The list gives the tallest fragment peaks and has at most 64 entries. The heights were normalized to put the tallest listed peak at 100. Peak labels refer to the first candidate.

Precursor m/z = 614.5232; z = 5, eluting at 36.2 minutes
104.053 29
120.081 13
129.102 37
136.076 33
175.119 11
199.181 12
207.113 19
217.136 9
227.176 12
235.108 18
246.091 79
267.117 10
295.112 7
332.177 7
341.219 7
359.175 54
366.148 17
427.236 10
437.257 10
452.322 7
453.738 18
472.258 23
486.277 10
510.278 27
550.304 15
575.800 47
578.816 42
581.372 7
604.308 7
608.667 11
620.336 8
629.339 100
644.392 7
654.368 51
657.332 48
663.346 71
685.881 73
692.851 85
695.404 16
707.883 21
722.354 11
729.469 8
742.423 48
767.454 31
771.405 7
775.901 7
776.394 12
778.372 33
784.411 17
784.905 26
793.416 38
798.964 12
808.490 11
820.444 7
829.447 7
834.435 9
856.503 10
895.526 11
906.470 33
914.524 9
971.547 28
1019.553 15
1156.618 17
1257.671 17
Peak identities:
| m/z | ion |
|---|---|
| 104.05 | M immonium |
| 120.08 | F immonium |
| 136.08 | Y immonium |
| 175.12 | y1 |
| 199.18 | int LL-CO |
| 207.11 | int AY-CO |
| 227.18 | int LL |
| 235.11 | int AY |
| 267.12 | int YM-CO |
| 295.11 | int YM |
| 332.18 | y5++ |
| 366.15 | int AYM |
| 452.32 | b4 |
| 453.74 | y7++ |
| 472.26 | b12+++ |
| 510.28 | y8++ |
| 575.80 | y9++ |
| 581.37 | b5 |
| 657.33 | y10++ |
| 663.35 | y5 |
| 692.85 | y11++ |
| 695.40 | b6 |
| 707.88 | b12++ |
| 778.37 | y6 |
| 784.41 | b14-H2O++ |
| 784.91 | b14-NH3++ |
| 793.42 | b14++ |
| 808.49 | b7 |
| 834.44 | b15-NH3++ |
| 895.53 | b8 |
| 906.47 | y7 |
| 1019.55 | y8 |
Peptide: KPLLENLSKFEDNGVAYMIKDPEVYR
Reliability: very high
Other contenders: none in contention
Chemical formula: C139H218N34O42S; Calculated monoisotopic mass: 3067.5689 Da; Precursor mass error: +3.5 ppm; From protein: Ferredoxin--NADP reductase (Celly_0879, F0RD24); Species: Cellulophaga lytica; Order taken from the database: K1-L4, K9-D12, N13-G14, P22-Y25

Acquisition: Species in the dataset: Cellulophaga lytica and Pseudosulfitobacter pseudonitzschiae. Recorded for this sample: material: cells from agar colonies; medium: RMAR agar (1.2% agar). Enzyme used for proteolysis: trypsin. Instrument: Orbitrap Exploris 480 (fragmentation by HCD).